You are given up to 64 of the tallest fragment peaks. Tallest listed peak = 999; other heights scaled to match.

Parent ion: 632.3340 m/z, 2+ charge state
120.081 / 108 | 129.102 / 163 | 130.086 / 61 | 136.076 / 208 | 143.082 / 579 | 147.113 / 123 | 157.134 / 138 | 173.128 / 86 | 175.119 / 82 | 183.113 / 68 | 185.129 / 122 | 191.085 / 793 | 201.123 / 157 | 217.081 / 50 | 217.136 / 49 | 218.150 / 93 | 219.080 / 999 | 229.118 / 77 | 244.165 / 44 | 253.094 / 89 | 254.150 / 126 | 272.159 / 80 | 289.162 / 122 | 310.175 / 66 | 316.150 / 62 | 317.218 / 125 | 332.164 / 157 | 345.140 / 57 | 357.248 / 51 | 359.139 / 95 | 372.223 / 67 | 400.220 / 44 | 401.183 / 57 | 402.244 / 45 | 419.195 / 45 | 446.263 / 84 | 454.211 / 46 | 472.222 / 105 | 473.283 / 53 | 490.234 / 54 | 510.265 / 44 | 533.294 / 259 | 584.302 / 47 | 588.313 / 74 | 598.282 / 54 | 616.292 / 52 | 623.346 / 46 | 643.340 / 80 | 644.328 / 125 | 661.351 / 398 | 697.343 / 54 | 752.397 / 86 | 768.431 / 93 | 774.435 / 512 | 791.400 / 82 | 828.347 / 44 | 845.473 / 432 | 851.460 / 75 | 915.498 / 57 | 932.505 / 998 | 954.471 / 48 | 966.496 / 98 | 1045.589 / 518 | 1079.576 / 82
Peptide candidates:
* SMLSAIQSEVAK: 99%
Modified residues: none; Monoisotopic mass: 1262.6540 Da; Intensity explained: 71%; Bonds covered: 10 of 11; Observed mass: 1262.653 Da
Fragment ions:
b2+	219.080
y9+	932.505
a2+	191.085
y10+	1045.589
y7+	774.435
y8+	845.473
y6+	661.351
y5+	533.294
y1-H2O+	129.102
y2-NH3+	201.123
b3+	332.164
internal AI-CO	157.134
internal LSA-H2O	254.150
y3+	317.218
y6-NH3+	644.328
y1+	147.113
internal AI	185.129
b5-H2O+	472.222
y2+	218.150
y4+	446.263
y6-H2O+	643.340
internal LSA	272.159
internal EV	229.118
internal SEV	316.150
y1-NH3+	130.086
b4-H2O+	401.183
internal QSE	345.140
b5+	490.234
internal SE	217.081
b4+	419.195
internal SAIQ	400.220

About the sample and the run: Sample from Homo sapiens. Fragmentation method: HCD.